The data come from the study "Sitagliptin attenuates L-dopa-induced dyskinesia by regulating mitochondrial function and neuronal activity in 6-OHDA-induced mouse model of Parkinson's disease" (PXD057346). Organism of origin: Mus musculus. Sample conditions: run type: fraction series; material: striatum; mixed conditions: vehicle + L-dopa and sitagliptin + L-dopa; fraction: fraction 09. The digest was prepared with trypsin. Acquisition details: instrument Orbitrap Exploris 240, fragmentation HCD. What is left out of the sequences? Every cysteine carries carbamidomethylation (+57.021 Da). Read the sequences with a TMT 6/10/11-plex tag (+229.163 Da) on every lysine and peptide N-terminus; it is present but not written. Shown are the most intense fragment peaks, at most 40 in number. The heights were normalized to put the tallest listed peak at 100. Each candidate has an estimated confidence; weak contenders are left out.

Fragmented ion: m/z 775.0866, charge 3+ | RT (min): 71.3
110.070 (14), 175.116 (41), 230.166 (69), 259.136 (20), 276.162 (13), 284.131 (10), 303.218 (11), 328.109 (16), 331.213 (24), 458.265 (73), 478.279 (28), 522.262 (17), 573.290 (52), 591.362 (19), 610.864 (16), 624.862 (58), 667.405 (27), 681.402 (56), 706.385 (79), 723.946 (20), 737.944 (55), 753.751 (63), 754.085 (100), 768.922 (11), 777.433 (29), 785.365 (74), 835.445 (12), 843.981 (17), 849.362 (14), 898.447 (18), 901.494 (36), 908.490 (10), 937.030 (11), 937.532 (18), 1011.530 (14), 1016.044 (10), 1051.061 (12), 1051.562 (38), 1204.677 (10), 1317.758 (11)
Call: TFIDQGKLIPDDVM(ox)TR (almost certain, 99%)
Molecular formula: C97[13C]8H173N23[15N]2O31S
Intensity explained: 79%
Protein match: GTP:AMP phosphotransferase AK3, mitochondrial (Ak3, Q9WTP7)
Protein's organism: Mus musculus
Precursor neutral mass: 2322.238 Da
Order not fixed by the main ion series: Q5-K7, P10-D11, V13-M14
Fragment assignments: precursor-CH4SO+++ M+1 754.085 | b4+ 706.385 | y7-CH4SO+ 785.365 | y4-CH4SO+ 458.265 | tag ion 230.166 | precursor-CH4SO+++ 753.751 | b7++ 624.862 | b8++ 681.402 | b9++ 737.944 | y5-CH4SO+ 573.290 | y1+ 175.116 | b12++ 901.494 | b2+ 478.279 | b1+ 331.213 | y2-NH3+ 259.136 | b3+ 591.362 | y8-CH4SO+ 898.447 | y4+ 522.262 | b11++ 843.981 | int. PDD 328.109 | y7+ 849.362 | y9-CH4SO+ 1011.530 | y2+ 276.162 | a1+ 303.218